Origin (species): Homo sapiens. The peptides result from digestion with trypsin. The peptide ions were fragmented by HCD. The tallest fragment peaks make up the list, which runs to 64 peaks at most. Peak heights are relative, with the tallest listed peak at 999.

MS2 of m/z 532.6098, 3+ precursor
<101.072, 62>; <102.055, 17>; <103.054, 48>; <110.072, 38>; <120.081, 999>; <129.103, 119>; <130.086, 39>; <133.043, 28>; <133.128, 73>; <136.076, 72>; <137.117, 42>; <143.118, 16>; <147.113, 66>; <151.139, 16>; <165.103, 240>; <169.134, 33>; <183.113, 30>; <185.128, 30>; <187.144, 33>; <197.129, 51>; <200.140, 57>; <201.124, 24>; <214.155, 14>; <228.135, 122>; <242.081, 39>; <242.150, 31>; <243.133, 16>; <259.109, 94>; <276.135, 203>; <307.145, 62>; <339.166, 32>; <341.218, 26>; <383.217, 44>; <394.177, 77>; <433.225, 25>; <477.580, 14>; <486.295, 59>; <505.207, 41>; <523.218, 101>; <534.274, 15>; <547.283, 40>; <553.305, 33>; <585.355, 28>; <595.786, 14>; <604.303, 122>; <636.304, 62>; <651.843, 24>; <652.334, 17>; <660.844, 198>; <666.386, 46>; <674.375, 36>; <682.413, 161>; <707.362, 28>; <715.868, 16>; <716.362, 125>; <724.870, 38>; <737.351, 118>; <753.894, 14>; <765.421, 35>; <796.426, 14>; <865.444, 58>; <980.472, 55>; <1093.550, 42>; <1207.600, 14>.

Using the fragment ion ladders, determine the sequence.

Since the precursor at m/z 532.6098 has charge 3+, its neutral mass is 1594.808 Da.

The y series is read from the C-terminus and starts from water plus a proton (19.018):
y1 147.113: +128.095 = K
y2 307.145: +160.032 = C(+57.02)
y3 394.177: +87.032 = S
y4 523.218: +129.041 = E
y5 636.304: +113.086 = L/I
y6 737.351: +101.047 = T
y7 865.444: +128.093 = K
y8 980.472: +115.028 = D
y9 1093.550: +113.078 = L/I
y10 1207.600: +114.050 = N
Taking the last y ion from MH+ leaves 388.21 = a gap (residues unknown)

What the steps support is [388.21]NLDKTLESC(+57.02)K; they leave the rest open. Read L as L or I.

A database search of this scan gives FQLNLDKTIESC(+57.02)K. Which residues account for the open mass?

The gap of 388.21 is FQL, calculated 388.211.
Peptide mass: 1594.802 Da (calculated).

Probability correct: 0.99
Interpreted peaks:
120.081 imm F
276.135 b2
660.844 y11(2+)
604.303 y10(2+)
228.135 internal LN
129.103 y1-18
737.351 y6
523.218 y4
259.109 b2-17
394.177 y3
147.113 y1
101.072 imm Q
307.145 y2
636.304 y5
865.444 y7
200.140 internal LN-28
980.472 y8
1093.550 y9
505.207 y4-18
547.283 y9(2+)
130.086 y1-17
724.870 y12(2+)
242.150 internal QL
133.043 imm C(cam)
341.218 internal LNL
433.225 y7(2+)
651.843 y11-18(2+)
102.055 imm E
652.334 y11-17(2+)
715.868 y12-18(2+)
243.133 internal IE
1207.600 y10
214.155 internal QL-28
595.786 y10-17(2+)